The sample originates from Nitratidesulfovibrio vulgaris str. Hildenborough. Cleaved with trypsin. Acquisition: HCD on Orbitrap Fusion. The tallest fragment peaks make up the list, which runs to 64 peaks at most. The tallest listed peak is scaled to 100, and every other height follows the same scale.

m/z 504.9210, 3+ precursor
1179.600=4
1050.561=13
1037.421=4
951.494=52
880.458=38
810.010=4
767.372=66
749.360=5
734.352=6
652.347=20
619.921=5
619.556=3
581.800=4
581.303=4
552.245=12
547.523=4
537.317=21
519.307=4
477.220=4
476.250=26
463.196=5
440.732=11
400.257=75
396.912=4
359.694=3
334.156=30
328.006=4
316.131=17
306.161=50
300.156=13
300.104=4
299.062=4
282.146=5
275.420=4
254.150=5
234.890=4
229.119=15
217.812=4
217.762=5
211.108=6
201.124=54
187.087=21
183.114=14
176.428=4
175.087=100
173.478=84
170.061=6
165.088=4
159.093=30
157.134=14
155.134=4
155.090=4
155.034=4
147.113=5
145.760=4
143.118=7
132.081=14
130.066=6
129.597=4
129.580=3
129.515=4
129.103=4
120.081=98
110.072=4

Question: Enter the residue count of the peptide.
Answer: 13 amino acid residues.

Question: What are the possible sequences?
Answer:
1. FWEVALDDHPGVK, probability 99%

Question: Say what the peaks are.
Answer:
m/z 110.072: H immonium
m/z 120.081: F immonium
m/z 129.103: y1-H2O
m/z 147.113: y1
m/z 159.093: W immonium
m/z 201.124: EV-CO internal
m/z 211.108: EV-H2O internal
m/z 229.119: EV internal
m/z 254.150: PGV internal
m/z 282.146: EVA-H2O internal
m/z 300.156: EVA internal
m/z 306.161: a2
m/z 316.131: WE internal
m/z 334.156: b2
m/z 400.257: y4
m/z 440.732: y8^2
m/z 463.196: b3
m/z 476.250: y9^2
m/z 537.317: y5
m/z 581.303: y11-H2O^2
m/z 581.800: y11-H2O^2+i
m/z 652.347: y6
m/z 749.360: y7-H2O
m/z 767.372: y7
m/z 880.458: y8
m/z 951.494: y9
m/z 1050.561: y10
m/z 1179.600: y11

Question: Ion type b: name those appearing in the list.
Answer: b2 and b3.

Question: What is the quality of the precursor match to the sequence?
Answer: A theoretical m/z of 504.9209 puts the error at +0.2 ppm.